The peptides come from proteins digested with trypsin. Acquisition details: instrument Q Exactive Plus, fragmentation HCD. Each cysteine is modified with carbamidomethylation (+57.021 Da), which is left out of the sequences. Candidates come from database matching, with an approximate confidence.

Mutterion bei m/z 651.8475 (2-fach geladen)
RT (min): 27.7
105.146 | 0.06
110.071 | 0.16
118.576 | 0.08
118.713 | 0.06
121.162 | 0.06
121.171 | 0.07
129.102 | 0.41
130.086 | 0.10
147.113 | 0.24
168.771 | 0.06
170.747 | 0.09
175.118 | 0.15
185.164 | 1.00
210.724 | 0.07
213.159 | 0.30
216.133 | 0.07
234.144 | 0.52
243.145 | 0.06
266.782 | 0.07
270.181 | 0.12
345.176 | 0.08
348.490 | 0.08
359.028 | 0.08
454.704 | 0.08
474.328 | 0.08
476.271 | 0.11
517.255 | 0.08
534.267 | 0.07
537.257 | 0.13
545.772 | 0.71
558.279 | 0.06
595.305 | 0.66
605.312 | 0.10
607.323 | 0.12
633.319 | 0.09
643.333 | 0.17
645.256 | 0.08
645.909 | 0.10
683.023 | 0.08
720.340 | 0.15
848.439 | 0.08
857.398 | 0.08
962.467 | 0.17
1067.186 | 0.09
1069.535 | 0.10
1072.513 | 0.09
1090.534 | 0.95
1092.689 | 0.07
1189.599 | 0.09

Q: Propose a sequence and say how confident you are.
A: IVGANKDELESK
Estimated probability: 99%

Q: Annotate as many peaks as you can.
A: [(129.10, "y1-H2O"), (130.09, "y1-NH3"), (147.11, "y1"), (185.16, "a2"), (213.16, "b2"), (216.13, "y2-H2O"), (234.14, "y2"), (243.15, "int. NK"), (270.18, "b3"), (345.18, "y3-H2O"), (476.27, "y4"), (517.26, "y9^2"), (537.26, "y10-NH3^2"), (545.77, "y10^2"), (595.31, "y11^2"), (605.31, "y5"), (643.33, "p-NH3^2"), (720.34, "y6"), (848.44, "y7"), (962.47, "y8"), (1090.53, "y10"), (1189.60, "y11")]